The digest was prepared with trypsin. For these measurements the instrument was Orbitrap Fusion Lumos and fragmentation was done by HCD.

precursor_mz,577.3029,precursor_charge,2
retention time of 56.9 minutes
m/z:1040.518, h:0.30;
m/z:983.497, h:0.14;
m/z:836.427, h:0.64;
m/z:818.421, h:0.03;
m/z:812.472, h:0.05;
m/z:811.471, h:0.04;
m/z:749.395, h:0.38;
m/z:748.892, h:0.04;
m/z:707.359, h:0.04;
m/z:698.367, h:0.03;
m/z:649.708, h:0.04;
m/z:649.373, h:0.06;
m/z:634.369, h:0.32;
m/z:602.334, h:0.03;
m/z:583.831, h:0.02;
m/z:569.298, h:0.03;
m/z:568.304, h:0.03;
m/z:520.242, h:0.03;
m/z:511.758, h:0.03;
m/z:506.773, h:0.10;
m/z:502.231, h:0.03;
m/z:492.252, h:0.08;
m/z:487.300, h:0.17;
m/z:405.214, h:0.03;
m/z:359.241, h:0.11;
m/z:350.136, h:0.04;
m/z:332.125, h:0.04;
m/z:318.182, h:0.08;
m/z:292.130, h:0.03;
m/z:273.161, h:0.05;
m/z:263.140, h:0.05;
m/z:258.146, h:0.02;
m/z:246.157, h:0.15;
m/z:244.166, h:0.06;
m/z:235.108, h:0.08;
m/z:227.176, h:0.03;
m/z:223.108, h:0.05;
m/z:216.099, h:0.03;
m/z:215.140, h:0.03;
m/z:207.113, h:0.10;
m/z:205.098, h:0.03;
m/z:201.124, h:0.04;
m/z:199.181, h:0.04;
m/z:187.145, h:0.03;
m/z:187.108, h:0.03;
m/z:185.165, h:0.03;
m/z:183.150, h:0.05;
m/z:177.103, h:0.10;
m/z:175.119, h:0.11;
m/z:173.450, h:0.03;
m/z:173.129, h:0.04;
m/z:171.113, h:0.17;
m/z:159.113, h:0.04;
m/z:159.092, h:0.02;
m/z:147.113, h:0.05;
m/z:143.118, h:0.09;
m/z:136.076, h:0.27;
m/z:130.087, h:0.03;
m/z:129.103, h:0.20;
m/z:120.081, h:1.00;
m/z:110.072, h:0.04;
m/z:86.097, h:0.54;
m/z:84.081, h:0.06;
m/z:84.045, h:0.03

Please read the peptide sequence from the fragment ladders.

The neutral mass is 1152.591 Da for the 2+ precursor at m/z 577.3029.

Reading from the C-terminal end, the y series starts at water plus a proton (19.018):
y1 175.119: +156.101 = R
y2 246.157: +71.038 = A
y3 359.241: +113.084 = L/I
y4 487.300: +128.059 = Q
y5 634.369: +147.069 = F
y6 749.395: +115.026 = D
y7 836.427: +87.032 = S
y8 983.497: +147.070 = F
y9 1040.518: +57.021 = G
Last y ion to whole peptide (MH+): 113.08 = L/I

b series, read from the N-terminus, starting from a proton (1.007):
b2 171.113: +170.106 = a gap consistent with A + V, or G + L/I
b3 318.182: +147.069 = F
b4 405.214: +87.032 = S
b5 520.242: +115.028 = D

The matched peptide reads LGFSDFQIAR and has a calculated mass of 1152.593 Da. These steps cannot tell L from I.

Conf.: confident
Ion assignments: 84.045: Q-NH3 immonium, 86.097: L/I immonium, 120.081: F immonium, 143.118: a2, 171.113: b2, 175.119: y1, 177.103: int(GF-CO), 205.098: int(GF), 207.113: int(FS-CO), 235.108: int(FS), 246.157: y2, 292.130: int(GFS), 318.182: b3, 332.125: int(FSD-H2O), 350.136: int(FSD), 359.241: y3, 405.214: b4, 487.300: y4, 492.252: y8 2+, 502.231: b5-H2O, 511.758: y9-H2O 2+, 520.242: b5, 568.304: parent-H2O 2+, 634.369: y5, 749.395: y6, 818.421: y7-H2O, 836.427: y7, 983.497: y8, 1040.518: y9